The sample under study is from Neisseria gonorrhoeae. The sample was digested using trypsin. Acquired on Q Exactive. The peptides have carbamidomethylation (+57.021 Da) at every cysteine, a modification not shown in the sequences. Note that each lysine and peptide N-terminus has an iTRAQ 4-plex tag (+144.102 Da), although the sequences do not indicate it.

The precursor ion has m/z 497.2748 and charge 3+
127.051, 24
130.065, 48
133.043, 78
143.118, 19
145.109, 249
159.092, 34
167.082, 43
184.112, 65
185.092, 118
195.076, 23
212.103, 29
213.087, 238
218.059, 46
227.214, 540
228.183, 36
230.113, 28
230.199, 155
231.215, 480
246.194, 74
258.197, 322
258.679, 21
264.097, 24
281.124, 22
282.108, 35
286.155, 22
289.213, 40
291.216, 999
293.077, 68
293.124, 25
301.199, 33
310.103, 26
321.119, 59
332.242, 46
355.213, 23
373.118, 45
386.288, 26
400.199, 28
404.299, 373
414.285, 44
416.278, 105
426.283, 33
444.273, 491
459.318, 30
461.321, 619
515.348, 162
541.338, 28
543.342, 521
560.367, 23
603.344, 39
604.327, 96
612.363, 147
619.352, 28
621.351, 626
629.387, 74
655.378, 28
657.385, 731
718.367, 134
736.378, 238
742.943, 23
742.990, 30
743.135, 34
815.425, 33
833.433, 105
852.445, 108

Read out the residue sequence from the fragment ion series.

The precursor sits at m/z 497.2748 with charge 3+, so the neutral mass is 1488.803 Da.

From the C-terminus, the y series, with water plus one proton (19.018) as its origin:
y1 291.216: +272.198 = K(+144.10)
y2 404.299: +113.083 = L/I
y3 461.321: +57.022 = G
y4 621.351: +160.030 = C(+57.02)
y5 736.378: +115.027 = D
y6 833.433: +97.055 = P
End of the y ladder to MH+: 656.38 = residues left unassigned

b ladder, read from the N-terminal end, beginning with a proton (1.007):
b1 258.197: +257.190 = L/I with the terminal +144.10
b2 444.273: +186.076 = W
b3 543.342: +99.069 = V
b4 657.385: +114.043 = N

Match = LWVNPDCGLK, mass (calc.) = 1488.800 Da. These steps cannot tell L from I.

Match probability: 0.99
Marked peaks:
133.043 immonium C(cam)
145.109 whole tag
159.092 immonium W
185.092 int. PD-CO
212.103 int. NP
213.087 int. PD
218.059 int. CG
230.199 a1
258.197 b1
286.155 int. WV
291.216 y1
373.118 int. PDC
386.288 y2-H2O
400.199 int. WVN
404.299 y2
416.278 a2
444.273 b2
461.321 y3
515.348 a3
543.342 b3
603.344 y4-H2O
604.327 y4-NH3
621.351 y4
629.387 a4
657.385 b4
718.367 y5-H2O
736.378 y5
815.425 y6-H2O
833.433 y6
852.445 b6-NH3